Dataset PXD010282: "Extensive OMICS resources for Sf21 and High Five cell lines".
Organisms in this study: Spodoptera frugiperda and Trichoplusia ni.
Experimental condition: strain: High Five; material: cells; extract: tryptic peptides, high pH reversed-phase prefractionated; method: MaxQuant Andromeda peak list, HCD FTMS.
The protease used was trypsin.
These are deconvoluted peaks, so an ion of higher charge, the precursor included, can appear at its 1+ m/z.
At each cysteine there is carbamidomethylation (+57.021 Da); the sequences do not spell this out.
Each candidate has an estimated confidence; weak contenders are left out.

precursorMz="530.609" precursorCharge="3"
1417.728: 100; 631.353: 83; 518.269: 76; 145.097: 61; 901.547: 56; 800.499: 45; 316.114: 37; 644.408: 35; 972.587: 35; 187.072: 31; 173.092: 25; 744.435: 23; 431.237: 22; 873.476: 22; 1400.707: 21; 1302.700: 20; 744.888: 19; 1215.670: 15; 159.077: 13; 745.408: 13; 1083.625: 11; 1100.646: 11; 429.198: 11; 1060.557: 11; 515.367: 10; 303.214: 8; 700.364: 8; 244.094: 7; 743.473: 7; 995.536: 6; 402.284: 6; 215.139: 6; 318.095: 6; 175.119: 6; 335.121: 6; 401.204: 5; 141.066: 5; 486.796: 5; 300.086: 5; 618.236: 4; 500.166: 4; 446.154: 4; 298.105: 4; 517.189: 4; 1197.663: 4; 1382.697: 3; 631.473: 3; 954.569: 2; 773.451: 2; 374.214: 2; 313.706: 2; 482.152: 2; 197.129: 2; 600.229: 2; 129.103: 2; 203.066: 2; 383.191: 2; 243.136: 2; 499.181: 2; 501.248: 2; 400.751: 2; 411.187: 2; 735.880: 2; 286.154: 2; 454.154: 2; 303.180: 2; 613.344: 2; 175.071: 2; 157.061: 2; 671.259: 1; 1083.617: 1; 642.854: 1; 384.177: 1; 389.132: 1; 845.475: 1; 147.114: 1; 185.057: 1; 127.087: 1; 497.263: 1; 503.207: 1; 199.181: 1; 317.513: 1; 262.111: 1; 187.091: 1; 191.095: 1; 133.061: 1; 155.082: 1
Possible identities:
  TAN(+0.98)SDQATGVEIVRK: confident, 98%
Mods: deamidation on N3; Bond coverage: 14 of 14; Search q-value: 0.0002; Observed mass: 1588.805 Da
Explained peaks:
- y(1), 147.114
- y(2), 303.214
- y(3), 402.284
- y(4), 515.367
- y(5), 644.408
- y(6), 743.473
- y(7), 800.499
- y(7)++, 400.751
- y(8), 901.547
- y(9), 972.587
- y(9)++, 486.796
- y(10), 1100.646
- y(11), 1215.670
- y(12), 1302.700
- y(13), 1417.728
- y(14)++, 744.888
- b(2), 173.092
- b(6), 618.236
- y(1)-H2O, 129.103
- y(5)-H2O++, 313.706
- y(9)-H2O, 954.569
- y(10)-NH3, 1083.617
- y(11)-H2O, 1197.663
- y(12)-H2O++, 642.854
- y(13)-NH3, 1400.707
- y(13)-H2O++, 700.364
- y(14)-H2O++, 735.880
- b(2)-H2O, 155.082
- b(6)-H2O, 600.229
- b(7)-H2O, 671.259
- a(2), 145.097
- int TG-H2O, 141.066
- int TG, 159.077
- int N(+0.98)S-CO, 175.071
- int N(+0.98)S-H2O, 185.057
- int AN(+0.98), 187.072
- int N(+0.98)S, 203.066
- int EI-CO, 215.139
- int EI, 243.136
- int DQ, 244.094
- int N(+0.98)SD, 318.095
- int AN(+0.98)SD, 389.132
- int N(+0.98)SDQ, 446.154